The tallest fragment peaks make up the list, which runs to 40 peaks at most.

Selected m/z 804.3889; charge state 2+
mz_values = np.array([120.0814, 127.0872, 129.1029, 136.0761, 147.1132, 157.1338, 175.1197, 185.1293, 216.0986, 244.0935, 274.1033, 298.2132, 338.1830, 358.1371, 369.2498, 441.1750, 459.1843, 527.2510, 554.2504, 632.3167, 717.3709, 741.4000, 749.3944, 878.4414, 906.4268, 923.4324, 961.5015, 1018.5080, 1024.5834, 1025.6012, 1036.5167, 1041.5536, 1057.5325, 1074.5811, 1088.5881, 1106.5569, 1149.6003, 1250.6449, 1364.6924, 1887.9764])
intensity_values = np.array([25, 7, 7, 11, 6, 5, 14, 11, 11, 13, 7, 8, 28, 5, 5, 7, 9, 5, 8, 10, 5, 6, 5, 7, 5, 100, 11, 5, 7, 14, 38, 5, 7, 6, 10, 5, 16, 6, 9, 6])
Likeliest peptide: NENTLLPEMLDYR
Match probability: 0.99
Mods: none
Molecular formula: C69H110N18O24S
Precursor error: -1.8 ppm
Measured neutral mass: 1606.763 Da
Residues the ladder does not order: N1-E2, P7-D11
Ion assignments: y1 175.12; y2 338.18; y7 923.43; y8 1036.52; y9 1149.60; y10 1250.64; y11 1364.69; b2 244.09; b3 358.14; b4 459.18; y8-H2O 1018.51; b4-H2O 441.18; a2 216.10; imm(Y) 136.08

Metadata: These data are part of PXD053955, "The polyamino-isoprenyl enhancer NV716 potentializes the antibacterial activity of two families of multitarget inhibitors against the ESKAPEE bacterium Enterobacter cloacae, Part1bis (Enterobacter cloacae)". The sample is from Enterobacter cloacae. Digestion of the proteins employed trypsin. The measurements were made on Q Exactive Plus. Fragment peaks have been charge-reduced to 1+ wherever their charge could be determined.